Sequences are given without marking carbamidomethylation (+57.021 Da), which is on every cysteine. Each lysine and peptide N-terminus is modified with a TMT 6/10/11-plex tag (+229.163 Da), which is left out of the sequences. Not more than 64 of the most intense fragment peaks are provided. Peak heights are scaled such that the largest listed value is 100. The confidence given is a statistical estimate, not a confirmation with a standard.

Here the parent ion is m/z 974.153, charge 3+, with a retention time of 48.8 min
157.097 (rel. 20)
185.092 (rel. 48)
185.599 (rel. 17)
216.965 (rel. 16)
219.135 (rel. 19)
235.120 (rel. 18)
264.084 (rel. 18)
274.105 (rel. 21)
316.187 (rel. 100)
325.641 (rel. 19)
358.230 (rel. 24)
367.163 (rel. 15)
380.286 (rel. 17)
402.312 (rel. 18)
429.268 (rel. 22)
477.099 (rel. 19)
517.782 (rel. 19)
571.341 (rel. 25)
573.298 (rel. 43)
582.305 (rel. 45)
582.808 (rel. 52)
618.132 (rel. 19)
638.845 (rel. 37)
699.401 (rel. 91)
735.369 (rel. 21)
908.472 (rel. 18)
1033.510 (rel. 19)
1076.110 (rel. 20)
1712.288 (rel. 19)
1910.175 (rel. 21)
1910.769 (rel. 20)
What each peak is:
mz,ion
219.135,y2 +SL
316.187,y3 +P
358.230,b1 +Q
429.268,b2 +A
571.341,b4 +AA
699.401,b5 +Q
517.782,b8²⁺ +PHT
582.305,b9²⁺ +E
638.845,b10²⁺ +I
573.298,b9-H2O²⁺
157.097,int(PS-CO)
185.092,int(PS)
235.120,int(PH)
274.105,int(GDT)
582.808,b9²⁺ M+1
Proposed sequence: QAAAQPHTEIPEGTTAEEAGIGDTPSL
How sure: 0.90
Formula: C121[13C]4H199N32[15N]O47; Matched intensity: 66%; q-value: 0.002; Protein's organism: Homo sapiens; Precursor neutral mass: 2919.437 Da; Peptide ends: one end was not made by the enzyme

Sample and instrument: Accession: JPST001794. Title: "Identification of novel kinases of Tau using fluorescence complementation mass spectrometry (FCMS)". Sampled organism(s): Homo sapiens. Recorded for this sample: treatment: in vitro phosphorylation by ZAP70. Protease for the digest: trypsin.